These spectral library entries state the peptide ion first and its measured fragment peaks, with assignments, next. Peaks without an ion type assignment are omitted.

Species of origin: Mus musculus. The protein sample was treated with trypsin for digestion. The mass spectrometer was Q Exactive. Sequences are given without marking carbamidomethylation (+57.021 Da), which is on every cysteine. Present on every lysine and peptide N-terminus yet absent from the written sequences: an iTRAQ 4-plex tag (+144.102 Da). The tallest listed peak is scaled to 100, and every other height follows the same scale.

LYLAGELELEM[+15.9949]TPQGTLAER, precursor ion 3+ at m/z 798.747
(102.06 12) Imm-E
(136.08 4) Imm-Y
(145.11 13) intact tag
(175.12 28) y1
(187.07 5) int. GE
(197.13 5) int. TL-H2O
(215.14 8) int. TL
(226.12 12) int. PQ
(230.20 4) a1
(243.13 17) int. EL
(249.09 5) int. M[+15.9949]T
(258.19 15) b1
(259.07 8) int. EM[+15.9949]-H2O
(277.08 6) int. EM[+15.9949]
(283.14 4) int. PQG
(287.14 4) y2-NH3
(304.16 6) y2
(358.17 5) y3-NH3
(375.20 14) y3
(384.19 4) int. TPQG
(421.26 32) b2
(427.72 4) y8-NH3++
(436.24 10) y8++
(488.28 9) y4
(506.35 16) a3
(534.34 51) b3
(589.33 6) y5
(605.38 40) b4
(646.35 35) y6
(662.40 26) b5
(757.38 10) y7-NH3
(763.45 13) a6
(774.41 21) y7
(791.44 100) b6
(853.45 8) y8-H2O
(854.44 7) y8-NH3
(871.46 100) y8
(904.53 30) b7
(972.51 18) y9
(1033.57 37) b8
(1055.55 16) y10-CH4SO
(1119.54 5) y10
(1184.59 9) y11-CH4SO
ID confidence: very high

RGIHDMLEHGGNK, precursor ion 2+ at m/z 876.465
(110.07 38) Imm-H
(145.11 47) intact tag
(253.09 10) int. HD
(291.21 100) y1
(341.20 17) b2-NH3
(358.23 9) b2
(388.23 12) y2-NH3
(405.26 27) y2
(443.32 12) a3
(454.29 38) b3-NH3
(462.28 40) y3
(502.28 10) y4-NH3
(519.30 82) y4
(580.38 14) a4
(591.35 22) b4-NH3
(608.38 18) b4
(656.36 54) y5
(706.38 62) b5-NH3
(723.40 92) b5
(767.39 11) y6-H2O
(785.40 21) y6
(837.41 23) b6-NH3
(854.45 13) b6
(939.53 9) a7
(967.53 10) b7
(1029.53 19) y8
(1068.58 27) a8
(1079.54 13) b8-NH3
(1096.57 34) b8
ID confidence: very high

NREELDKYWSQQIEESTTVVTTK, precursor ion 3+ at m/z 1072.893
(145.11 47) intact tag
(259.15 14) b1
(291.21 100) y1
(392.26 76) y2
(493.31 56) y3
(587.33 18) b7++
(592.38 42) y4
(668.86 29) b8++
(673.34 18) b4
(761.90 17) b9++
(792.50 10) y6
(796.41 20) b10-H2O++
(805.41 13) b10++
(860.44 13) b11-H2O++
(869.44 35) b11++
(884.42 16) b6-NH3
(901.45 69) b6
(933.48 23) b12++
(933.98 36) b12++ M+1
ID confidence: very high

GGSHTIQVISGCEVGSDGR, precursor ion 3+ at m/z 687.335
(101.07 11) Imm-Q
(110.07 10) Imm-H
(133.04 9) Imm-C(cam)
(145.11 14) intact tag
(158.09 11) y1-NH3
(175.12 19) y1
(215.11 7) y2-NH3
(232.14 95) y2
(242.12 38) b4++
(242.15 8) int. IQ
(283.64 70) b5-H2O++
(290.08 9) int. CE
(292.65 94) b5++
(305.09 9) int. SGC
(340.19 27) b6-H2O++
(346.18 14) b3
(349.19 29) b6++
(404.21 24) b7-H2O++
(413.22 100) b7++
(434.13 10) int. SGCE
(455.25 22) a4
(462.76 15) b8++
(465.23 12) b4-H2O
(474.20 7) y5-NH3
(483.24 37) b4
(491.22 30) y5
(566.28 42) b5-H2O
(584.29 28) b5
(590.29 32) y6
(679.36 18) b6-H2O
(697.38 25) b6
(719.33 13) y7
(825.44 20) b7
(879.36 9) y8
(936.39 33) y9
(1005.41 7) y10-H2O
(1023.42 76) y10
(1136.50 33) y11
(1235.57 15) y12
ID confidence: very high

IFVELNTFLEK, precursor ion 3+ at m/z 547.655
(102.06 6) Imm-E
(120.08 66) Imm-F
(145.11 15) intact tag
(198.09 8) int. NT-H2O
(216.10 4) int. NT
(221.13 12) int. TF-CO
(228.13 6) int. LN
(230.20 4) a1
(249.12 4) int. TF
(258.19 12) b1
(291.21 68) y1
(402.25 31) y2-H2O
(405.26 27) b2
(420.26 69) y2
(476.33 9) a3
(504.33 45) b3
(533.34 76) y3
(605.38 7) a4
(633.37 100) b4
(680.41 26) y4
(746.46 35) b5
(781.46 6) y5
(860.50 19) b6
(943.54 11) b7-H2O
(961.55 5) b7
ID confidence: very high

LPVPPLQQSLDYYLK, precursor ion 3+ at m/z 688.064
(101.07 6) Imm-Q
(136.08 19) Imm-Y
(145.11 20) intact tag
(258.19 15) b1
(291.21 38) y1
(308.20 8) int. PPL
(316.15 5) int. SLD
(404.30 30) y2
(426.32 9) a3
(436.26 15) int. PPLQ
(454.32 100) b3
(551.37 5) b4
(564.31 7) int. PPLQQ
(567.36 22) y3
(730.43 22) y4
(761.51 10) b6
(845.45 21) y5
(958.53 6) y6
(1045.57 10) y7
ID confidence: very high